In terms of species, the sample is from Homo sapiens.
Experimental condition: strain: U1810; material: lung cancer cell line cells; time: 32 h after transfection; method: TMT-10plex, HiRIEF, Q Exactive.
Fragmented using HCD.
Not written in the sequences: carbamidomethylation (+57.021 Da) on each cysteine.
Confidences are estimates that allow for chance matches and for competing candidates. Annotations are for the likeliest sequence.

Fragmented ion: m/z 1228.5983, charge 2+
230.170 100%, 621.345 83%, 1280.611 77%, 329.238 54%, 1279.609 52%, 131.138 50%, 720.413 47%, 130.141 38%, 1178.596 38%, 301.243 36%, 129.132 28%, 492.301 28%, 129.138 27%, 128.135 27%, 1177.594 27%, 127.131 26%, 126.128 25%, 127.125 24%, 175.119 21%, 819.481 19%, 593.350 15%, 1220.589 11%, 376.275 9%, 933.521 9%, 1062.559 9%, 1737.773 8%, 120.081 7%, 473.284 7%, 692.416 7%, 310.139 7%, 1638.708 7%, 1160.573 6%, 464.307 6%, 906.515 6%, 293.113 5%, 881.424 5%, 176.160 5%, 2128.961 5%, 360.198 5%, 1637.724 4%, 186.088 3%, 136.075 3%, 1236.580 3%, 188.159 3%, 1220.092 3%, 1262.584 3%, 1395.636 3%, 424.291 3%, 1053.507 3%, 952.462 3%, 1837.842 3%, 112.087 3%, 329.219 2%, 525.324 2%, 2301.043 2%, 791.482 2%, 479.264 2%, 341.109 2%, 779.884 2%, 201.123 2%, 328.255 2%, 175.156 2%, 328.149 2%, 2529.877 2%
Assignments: 175.12 y1 | 360.20 y3 | 473.28 y4 | 881.42 y7 | 952.46 y8 | 1053.51 y9 | 1279.61 y11 | 1637.72 y14 | 329.22 b3 | 933.52 b8 | 1062.56 b9 | 1177.59 b10 | 1262.58 y11-NH3 | 1220.09 precursor-NH3^2+ | 112.09 imm R-NH3 | 120.08 imm F | 136.08 imm Y | 1178.60 b10 isotope | 1280.61 y11 isotope
Best hit: TKVYEVVNEDPETAFCTLANR
Confidence: 90%
Not ruled out: none
Formula: C106H166N28O37S; Intensity explained: 27%; From protein: Ubiquitin carboxyl-terminal hydrolase 16 (USP16, Q9Y5T5); Position in protein: 603-623; Organism: Homo sapiens; Precursor neutral mass: 2455.182 Da; Order not fixed by the main ion series: T1-V3, Y4-V7, P11-E12, F15-T17, A19-N20